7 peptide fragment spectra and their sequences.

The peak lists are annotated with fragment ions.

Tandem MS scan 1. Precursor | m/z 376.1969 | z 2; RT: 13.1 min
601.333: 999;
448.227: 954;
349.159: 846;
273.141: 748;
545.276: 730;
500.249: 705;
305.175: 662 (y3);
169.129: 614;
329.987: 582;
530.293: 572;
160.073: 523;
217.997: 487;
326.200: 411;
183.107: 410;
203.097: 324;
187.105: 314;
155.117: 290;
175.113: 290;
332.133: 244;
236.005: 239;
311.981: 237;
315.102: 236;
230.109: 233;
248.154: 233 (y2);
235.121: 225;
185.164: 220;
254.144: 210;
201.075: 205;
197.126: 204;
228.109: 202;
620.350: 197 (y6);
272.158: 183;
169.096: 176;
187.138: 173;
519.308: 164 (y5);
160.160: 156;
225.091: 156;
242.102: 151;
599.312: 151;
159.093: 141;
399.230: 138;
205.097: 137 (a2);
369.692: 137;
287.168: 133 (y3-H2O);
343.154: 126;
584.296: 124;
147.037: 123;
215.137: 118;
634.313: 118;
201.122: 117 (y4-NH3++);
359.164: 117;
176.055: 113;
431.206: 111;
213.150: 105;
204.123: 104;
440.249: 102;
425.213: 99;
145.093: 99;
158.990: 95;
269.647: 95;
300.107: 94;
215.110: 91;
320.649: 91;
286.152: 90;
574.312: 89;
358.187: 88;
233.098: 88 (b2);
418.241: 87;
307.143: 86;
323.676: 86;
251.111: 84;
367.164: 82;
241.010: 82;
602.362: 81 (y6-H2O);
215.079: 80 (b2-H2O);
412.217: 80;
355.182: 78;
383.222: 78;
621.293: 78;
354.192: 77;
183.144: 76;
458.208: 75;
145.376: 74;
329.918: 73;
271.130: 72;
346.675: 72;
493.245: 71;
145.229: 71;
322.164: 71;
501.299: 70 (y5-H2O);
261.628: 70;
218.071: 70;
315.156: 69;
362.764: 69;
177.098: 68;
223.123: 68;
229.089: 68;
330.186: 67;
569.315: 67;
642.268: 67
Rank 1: MTTIGTK
Probability: 90%
Share of listed intensity explained: 10%; Source protein: Albumin (ALB, P19121); Order not fixed by the main ion series: T3-I4, T6-K7

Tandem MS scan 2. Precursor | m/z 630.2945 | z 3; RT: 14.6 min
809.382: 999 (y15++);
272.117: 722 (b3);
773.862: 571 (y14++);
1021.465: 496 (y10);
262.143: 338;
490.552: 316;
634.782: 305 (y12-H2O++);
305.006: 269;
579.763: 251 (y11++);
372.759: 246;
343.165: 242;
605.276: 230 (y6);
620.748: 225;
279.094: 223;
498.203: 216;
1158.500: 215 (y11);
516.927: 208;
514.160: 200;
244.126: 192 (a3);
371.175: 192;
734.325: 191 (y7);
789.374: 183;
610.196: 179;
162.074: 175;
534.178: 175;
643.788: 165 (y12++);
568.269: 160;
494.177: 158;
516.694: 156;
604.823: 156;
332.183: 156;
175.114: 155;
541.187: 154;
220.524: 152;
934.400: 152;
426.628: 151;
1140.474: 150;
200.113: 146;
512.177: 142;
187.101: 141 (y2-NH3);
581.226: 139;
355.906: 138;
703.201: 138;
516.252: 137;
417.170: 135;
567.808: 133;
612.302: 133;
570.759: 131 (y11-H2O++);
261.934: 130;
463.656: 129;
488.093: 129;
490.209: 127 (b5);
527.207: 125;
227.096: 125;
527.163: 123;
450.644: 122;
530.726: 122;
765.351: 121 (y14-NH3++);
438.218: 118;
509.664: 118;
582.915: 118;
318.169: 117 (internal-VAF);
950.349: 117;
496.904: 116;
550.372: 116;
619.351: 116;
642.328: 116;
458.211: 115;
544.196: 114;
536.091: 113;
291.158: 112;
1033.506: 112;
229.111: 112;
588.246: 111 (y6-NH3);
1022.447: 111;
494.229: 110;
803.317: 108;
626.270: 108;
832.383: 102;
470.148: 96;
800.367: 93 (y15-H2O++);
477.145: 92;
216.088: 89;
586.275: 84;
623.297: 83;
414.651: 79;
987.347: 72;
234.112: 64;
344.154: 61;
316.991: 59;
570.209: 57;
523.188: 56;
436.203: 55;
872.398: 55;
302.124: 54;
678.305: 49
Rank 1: GDVAFIQHSTVEENTGGK
Probability: 90%
Share of listed intensity explained: 33%; Order not fixed by the main ion series: G1-V3, S9-V11, E13-K18

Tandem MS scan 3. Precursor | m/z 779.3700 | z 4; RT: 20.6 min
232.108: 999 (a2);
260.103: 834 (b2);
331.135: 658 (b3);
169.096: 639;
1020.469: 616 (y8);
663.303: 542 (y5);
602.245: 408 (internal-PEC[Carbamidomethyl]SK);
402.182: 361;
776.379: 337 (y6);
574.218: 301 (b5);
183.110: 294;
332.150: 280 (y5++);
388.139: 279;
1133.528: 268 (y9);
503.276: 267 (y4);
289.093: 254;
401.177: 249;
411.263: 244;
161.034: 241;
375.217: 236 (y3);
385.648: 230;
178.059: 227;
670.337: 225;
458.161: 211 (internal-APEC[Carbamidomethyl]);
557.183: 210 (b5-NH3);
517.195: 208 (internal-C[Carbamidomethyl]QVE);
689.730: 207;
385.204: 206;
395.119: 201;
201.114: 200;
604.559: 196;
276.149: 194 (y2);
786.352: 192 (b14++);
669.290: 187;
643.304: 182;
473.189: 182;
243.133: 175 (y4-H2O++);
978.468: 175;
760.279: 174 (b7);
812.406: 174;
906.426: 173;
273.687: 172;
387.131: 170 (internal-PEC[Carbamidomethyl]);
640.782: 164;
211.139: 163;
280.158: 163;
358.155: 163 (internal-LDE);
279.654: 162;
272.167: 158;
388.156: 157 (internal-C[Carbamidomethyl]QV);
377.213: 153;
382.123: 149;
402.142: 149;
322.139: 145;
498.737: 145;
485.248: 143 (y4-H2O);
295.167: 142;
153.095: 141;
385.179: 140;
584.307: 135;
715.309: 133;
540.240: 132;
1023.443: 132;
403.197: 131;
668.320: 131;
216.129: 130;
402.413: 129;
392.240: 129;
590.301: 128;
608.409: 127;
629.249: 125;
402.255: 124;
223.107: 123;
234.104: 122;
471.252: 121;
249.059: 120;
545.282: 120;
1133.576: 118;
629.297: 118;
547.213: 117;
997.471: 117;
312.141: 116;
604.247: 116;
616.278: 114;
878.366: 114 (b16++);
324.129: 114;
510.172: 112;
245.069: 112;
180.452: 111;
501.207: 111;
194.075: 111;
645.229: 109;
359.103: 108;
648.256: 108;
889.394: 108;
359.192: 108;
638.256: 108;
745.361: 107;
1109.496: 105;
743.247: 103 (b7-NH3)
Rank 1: C[Carbamidomethyl]VANEDAPEC[Carbamidomethyl]SKPLPSIILDEIC[Carbamidomethyl]QVEK
Probability: 99%
Share of listed intensity explained: 40%; Source protein: Albumin (ALB, P19121); Order not fixed by the main ion series: C1-V2, N4-E5, D6-A7, P8-L14, P15-S16, D20-E21, E26-K27

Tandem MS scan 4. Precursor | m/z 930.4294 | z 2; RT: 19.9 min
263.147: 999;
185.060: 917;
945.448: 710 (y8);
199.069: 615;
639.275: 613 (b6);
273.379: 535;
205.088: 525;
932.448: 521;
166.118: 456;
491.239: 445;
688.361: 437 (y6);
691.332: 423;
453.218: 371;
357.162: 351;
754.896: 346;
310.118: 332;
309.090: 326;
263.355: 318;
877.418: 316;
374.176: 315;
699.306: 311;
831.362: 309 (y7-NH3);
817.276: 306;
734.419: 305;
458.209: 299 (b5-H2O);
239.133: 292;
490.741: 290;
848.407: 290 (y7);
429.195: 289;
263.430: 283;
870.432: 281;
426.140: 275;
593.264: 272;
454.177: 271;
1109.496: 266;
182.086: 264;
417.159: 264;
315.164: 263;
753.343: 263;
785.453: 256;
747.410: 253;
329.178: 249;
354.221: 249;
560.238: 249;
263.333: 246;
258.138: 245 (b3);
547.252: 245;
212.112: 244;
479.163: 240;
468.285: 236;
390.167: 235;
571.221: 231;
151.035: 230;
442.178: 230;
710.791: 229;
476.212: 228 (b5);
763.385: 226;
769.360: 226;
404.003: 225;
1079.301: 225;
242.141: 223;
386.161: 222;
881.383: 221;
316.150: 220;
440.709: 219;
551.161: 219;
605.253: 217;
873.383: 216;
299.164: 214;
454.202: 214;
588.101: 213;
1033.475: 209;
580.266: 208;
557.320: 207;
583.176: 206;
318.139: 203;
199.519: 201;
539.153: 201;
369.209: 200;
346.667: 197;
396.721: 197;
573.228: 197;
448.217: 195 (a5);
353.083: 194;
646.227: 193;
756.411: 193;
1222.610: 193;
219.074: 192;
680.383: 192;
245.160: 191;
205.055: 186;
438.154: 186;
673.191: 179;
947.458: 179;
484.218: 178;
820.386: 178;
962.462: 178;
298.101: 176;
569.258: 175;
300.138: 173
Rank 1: SIGM[Oxidation]AYIYPC[Carbamidomethyl]PVDVMK
Probability: 90%
Share of listed intensity explained: 12%; Order not fixed by the main ion series: S1-G3, M4-A5, I7-Y8, P11-K16

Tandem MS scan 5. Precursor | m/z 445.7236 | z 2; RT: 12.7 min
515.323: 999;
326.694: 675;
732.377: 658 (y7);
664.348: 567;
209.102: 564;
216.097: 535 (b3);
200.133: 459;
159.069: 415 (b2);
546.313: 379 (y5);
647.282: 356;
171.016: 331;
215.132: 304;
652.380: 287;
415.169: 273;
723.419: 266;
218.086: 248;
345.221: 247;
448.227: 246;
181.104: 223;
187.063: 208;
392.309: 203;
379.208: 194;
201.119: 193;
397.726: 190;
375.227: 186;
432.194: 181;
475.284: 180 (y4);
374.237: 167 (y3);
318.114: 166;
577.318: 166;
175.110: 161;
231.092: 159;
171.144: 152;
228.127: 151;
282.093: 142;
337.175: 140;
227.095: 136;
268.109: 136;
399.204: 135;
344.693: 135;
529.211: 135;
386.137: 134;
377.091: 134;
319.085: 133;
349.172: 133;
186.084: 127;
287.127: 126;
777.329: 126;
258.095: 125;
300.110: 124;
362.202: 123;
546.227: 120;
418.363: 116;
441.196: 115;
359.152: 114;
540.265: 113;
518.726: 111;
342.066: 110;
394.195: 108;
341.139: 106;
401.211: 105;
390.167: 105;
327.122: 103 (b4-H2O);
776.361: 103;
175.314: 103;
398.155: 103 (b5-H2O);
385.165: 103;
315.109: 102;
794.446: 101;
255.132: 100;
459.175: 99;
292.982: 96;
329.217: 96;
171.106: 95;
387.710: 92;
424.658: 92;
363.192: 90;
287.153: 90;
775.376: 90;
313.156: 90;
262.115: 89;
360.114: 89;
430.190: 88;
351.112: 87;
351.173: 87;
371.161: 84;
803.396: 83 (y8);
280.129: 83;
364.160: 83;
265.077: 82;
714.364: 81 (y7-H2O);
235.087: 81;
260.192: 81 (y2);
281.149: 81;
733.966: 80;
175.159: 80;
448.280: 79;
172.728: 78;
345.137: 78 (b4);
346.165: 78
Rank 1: SAGEATNLK
Probability: 90%
Share of listed intensity explained: 16%; Source protein: Vitellogenin-2 (VTG2, P02845); Order not fixed by the main ion series: L8-K9

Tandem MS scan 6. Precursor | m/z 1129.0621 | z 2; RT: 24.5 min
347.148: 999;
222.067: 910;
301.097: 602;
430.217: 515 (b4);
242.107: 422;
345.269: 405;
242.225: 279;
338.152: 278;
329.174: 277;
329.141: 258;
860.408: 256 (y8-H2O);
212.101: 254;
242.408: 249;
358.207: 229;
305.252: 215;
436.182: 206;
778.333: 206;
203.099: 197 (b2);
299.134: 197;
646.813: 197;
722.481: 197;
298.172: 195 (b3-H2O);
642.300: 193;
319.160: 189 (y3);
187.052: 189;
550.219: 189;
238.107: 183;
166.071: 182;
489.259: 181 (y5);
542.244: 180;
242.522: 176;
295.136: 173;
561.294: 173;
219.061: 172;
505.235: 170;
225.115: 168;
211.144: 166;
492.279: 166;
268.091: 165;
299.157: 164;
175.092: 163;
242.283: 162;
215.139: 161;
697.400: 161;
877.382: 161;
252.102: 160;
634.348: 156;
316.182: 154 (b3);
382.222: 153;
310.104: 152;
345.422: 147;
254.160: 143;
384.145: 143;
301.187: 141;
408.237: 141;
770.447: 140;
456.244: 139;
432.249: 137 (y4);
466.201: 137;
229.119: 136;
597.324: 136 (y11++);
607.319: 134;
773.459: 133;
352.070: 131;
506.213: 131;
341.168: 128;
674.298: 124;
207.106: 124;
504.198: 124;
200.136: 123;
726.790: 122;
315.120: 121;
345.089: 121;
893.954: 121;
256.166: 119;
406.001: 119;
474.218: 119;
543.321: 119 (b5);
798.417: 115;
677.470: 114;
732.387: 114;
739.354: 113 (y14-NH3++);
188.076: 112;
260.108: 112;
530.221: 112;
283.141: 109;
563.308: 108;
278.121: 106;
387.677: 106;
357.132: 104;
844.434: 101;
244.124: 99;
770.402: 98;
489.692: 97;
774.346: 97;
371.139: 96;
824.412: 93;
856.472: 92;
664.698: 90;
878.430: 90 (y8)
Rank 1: TTLNLYGFGPSDIFELGLDGK
Probability: 90%
Share of listed intensity explained: 13%; Source protein: Apolipoprotein B (APOB, A0A8V0XV56); Order not fixed by the main ion series: Y6-P10, S11-I13, F14-L16, D19-K21

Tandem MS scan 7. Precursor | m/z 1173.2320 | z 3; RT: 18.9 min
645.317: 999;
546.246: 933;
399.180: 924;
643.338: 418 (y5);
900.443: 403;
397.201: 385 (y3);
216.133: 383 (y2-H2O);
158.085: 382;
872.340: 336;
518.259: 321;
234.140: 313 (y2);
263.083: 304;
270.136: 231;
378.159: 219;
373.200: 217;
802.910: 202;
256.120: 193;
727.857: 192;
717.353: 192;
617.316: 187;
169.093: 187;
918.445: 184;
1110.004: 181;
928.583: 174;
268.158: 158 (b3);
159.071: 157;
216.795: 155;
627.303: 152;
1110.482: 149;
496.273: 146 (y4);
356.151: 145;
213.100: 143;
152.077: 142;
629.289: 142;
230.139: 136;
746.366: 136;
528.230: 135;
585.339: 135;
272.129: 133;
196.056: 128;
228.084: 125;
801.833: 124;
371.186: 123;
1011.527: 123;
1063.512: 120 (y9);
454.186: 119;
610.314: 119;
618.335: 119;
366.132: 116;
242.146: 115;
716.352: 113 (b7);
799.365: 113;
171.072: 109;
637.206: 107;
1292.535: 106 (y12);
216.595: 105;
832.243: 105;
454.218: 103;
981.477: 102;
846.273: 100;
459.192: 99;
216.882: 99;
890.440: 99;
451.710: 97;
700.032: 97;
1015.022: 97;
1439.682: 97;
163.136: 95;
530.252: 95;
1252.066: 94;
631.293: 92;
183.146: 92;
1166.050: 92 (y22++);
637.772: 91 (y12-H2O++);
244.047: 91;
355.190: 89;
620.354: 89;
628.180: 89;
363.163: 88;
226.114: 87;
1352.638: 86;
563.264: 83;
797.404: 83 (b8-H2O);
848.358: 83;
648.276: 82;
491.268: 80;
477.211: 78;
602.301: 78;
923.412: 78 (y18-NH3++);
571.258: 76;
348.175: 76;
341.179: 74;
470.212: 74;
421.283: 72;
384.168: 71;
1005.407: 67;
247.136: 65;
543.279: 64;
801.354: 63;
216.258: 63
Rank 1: AVPATEFVTTAVLPEERTANGAGGDGDTFFVYSK
Probability: 90%
Share of listed intensity explained: 15%; Order not fixed by the main ion series: A1-P3, A4-F7, V8-V12, L13-A22, G23-D25, G26-F29, S33-K34

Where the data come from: The sample under study is from Gallus gallus. The proteins underwent trypsin digestion.